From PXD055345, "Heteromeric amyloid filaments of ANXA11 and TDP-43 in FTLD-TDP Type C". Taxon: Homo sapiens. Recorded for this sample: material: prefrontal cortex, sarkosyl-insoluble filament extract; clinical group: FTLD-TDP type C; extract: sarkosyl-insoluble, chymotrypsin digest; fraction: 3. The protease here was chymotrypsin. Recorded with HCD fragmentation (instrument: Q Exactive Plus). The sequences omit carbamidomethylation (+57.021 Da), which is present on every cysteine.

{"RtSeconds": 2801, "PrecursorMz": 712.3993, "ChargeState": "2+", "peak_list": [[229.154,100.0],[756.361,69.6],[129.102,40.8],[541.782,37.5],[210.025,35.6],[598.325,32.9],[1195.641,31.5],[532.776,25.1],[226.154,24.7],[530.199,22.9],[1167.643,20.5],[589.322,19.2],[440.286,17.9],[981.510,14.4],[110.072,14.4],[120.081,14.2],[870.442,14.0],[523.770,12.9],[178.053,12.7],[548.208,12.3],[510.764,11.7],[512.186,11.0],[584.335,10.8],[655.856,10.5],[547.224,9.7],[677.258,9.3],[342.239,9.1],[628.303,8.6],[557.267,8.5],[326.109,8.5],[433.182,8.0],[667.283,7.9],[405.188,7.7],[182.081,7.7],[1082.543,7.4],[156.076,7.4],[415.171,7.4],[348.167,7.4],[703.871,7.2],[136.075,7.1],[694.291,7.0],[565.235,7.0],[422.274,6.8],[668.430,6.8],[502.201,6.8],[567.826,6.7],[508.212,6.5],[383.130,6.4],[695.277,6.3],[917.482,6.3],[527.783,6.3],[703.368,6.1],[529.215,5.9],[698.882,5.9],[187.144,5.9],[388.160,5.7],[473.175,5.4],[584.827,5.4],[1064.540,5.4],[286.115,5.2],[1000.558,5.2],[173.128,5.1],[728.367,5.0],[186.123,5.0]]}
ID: SRSPEAQPKTLPL
Confidence: 99%
Molecular formula: C62H106N18O20 | Bond coverage: 6 of 12 | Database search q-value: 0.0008 | Residues the ladder does not order: S1-E5, P8-K9, P12-L13
Assignments: 226.154 = internal-PK | 229.154 = y2 | 342.239 = y3 | 440.286 = internal-PKTL | 532.776 = b10-H2O²⁺ | 541.782 = b10²⁺ | 557.267 = b5 | 589.322 = b11-H2O²⁺ | 598.325 = b11²⁺ | 628.303 = b6 | 668.430 = y6 | 728.367 = a7 | 756.361 = b7 | 981.510 = b9 | 1064.540 = b10-H2O | 1167.643 = a11 | 1195.641 = b11